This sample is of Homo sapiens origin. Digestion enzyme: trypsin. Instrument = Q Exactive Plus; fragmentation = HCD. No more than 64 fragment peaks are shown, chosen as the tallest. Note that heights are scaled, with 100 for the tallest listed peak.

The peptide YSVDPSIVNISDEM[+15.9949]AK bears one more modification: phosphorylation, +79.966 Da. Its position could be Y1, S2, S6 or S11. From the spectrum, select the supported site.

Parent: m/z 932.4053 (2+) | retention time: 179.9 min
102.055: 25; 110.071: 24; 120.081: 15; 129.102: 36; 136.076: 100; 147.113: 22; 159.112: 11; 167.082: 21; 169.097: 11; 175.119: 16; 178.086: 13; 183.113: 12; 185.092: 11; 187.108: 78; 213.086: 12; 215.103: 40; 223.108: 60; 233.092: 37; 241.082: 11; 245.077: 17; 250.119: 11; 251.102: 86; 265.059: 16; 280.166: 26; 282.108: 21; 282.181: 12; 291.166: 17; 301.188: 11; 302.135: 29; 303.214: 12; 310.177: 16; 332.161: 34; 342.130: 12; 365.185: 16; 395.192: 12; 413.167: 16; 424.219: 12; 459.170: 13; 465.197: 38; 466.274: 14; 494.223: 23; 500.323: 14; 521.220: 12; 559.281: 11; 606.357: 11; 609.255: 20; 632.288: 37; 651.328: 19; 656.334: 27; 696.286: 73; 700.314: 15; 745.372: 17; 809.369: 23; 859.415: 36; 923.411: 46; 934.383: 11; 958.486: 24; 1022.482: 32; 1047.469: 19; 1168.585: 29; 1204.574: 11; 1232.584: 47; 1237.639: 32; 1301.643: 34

S6 is the modified position, so the peptide reads YSVDPS[+79.9663]IVNISDEM[+15.9949]AK. b2 at 251.102, b4 at 465.197 and y12²⁺ at 700.314 can be explained by S6 but not by S2. b2 at 251.102, b4 at 465.197 and y12²⁺ at 700.314 can be matched with the modification on S6, but not with it on Y1. There is a fit between y6 at 696.286, y7 at 809.369 and y9 at 1022.482 and S6, and none between y6 at 696.286, y7 at 809.369 and y9 at 1022.482 and S11.

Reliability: near certain, 99%
Marked peaks: 136.076 (imm(Y)); 251.102 (b2); 187.108 (internal SV); 696.286 (y6); 223.108 (a2); 923.411 (y8); 215.103 (internal VD); 465.197 (b4); 233.092 (b2-H2O); 632.288 (y6-CH4SO); 129.102 (y1-H2O); 859.415 (y8-CH4SO); 1301.643 (y12-H3PO4); 332.161 (b3-H2O); 1022.482 (y9); 302.135 (internal SVD); 102.055 (imm(E)); 958.486 (y9-CH4SO); 494.223 (y4); 809.369 (y7); 147.113 (y1); 609.255 (y5); 651.328 (y12-H3PO4²⁺); 745.372 (y7-CH4SO); 245.077 (internal DE); 365.185 (y3); 265.059 (internal PS[+79.9663]); 700.314 (y12²⁺); 213.086 (internal DP); 159.112 (internal SV-CO); 169.097 (internal SV-H2O); 301.188 (y3-CH4SO); 559.281 (y10-H2O²⁺); 185.092 (internal DP-CO)